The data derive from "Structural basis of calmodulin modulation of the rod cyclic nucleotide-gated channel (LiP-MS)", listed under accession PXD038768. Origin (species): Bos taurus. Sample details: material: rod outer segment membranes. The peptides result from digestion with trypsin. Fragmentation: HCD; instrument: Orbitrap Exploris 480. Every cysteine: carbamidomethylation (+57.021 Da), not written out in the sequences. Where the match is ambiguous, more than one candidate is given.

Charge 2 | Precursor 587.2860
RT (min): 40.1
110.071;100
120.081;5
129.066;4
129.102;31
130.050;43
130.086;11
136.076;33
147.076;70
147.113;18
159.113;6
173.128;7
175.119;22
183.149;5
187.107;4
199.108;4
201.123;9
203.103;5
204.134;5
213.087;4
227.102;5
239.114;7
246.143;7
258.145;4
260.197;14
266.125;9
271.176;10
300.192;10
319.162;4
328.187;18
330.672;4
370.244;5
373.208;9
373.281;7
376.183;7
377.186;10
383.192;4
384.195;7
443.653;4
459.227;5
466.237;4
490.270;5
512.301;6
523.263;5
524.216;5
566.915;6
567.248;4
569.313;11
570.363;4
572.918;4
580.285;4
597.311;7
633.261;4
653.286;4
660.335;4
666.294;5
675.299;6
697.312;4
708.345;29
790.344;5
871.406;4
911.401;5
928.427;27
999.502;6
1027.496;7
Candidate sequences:
#1 HQSLGGQYGVQ - very strong, 99%
Modifications: none
Formula: C50H76N16O17
Monoisotopic mass: 1172.5574 Da
Precursor error: +0.0 ppm
Explained intensity: 53%
Organism: Bos taurus
Neutral mass: 1172.557 Da
Specificity: one end was not made by the enzyme
Order taken from the database: H1-Q2, S3-L4
Matched peaks:
mz,ion
110.071,H immonium
129.066,y1-H2O
130.050,y1-NH3
136.076,Y immonium
147.076,y1
173.128,internal-SL-CO
201.123,internal-SL
246.143,y2
258.145,internal-SLG
266.125,b2
466.237,b4
523.263,b5
580.285,b6
708.345,b7
871.406,b8
911.401,b9-NH3
928.427,b9
999.502,a10
1027.496,b10